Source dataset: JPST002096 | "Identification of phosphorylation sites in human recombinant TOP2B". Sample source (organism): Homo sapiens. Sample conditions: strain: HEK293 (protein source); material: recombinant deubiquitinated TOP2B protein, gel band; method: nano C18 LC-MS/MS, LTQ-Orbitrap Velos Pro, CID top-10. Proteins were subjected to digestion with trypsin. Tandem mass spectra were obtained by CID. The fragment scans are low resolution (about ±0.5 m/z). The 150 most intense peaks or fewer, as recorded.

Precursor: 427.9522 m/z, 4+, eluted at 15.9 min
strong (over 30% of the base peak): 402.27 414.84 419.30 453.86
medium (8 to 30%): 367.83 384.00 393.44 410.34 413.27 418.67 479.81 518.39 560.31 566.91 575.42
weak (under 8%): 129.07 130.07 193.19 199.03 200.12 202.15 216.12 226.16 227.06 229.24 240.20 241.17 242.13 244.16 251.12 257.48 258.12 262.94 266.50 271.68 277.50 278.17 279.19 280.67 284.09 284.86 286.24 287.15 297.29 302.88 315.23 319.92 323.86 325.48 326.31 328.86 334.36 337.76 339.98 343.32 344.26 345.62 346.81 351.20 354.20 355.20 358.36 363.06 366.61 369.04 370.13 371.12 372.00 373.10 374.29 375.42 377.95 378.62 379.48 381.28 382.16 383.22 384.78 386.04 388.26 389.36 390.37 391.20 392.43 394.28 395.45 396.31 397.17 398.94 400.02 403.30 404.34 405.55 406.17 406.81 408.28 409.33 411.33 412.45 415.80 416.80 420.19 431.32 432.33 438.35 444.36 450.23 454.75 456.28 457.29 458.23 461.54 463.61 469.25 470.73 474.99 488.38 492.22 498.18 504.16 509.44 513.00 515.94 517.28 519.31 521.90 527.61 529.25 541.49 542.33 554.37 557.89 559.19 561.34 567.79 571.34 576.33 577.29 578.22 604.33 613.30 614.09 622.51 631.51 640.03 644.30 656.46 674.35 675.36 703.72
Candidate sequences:
  KASGSENEGDYNPGRK (99%)
Modified residues: none
Calculated monoisotopic mass: 1707.7812 Da
Intensity explained: 43%
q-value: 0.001
Source protein: DNA topoisomerase 2-beta (TOP2B, Q02880)
Neutral mass: 1707.780 Da
Fragment matches: 344.26: b4+, 367.83: y6++, 384.00: y10+++, 393.44: b8-H2O++, 402.27: b8++, 413.27: b5-H2O+, 453.86: y8++, 457.29: y4+, 458.23: y4+ 13C, 518.39: y9++, 560.31: b6+, 561.34: b6+ 13C, 575.42: y10++, 674.35: b7+, 675.36: b7+ 13C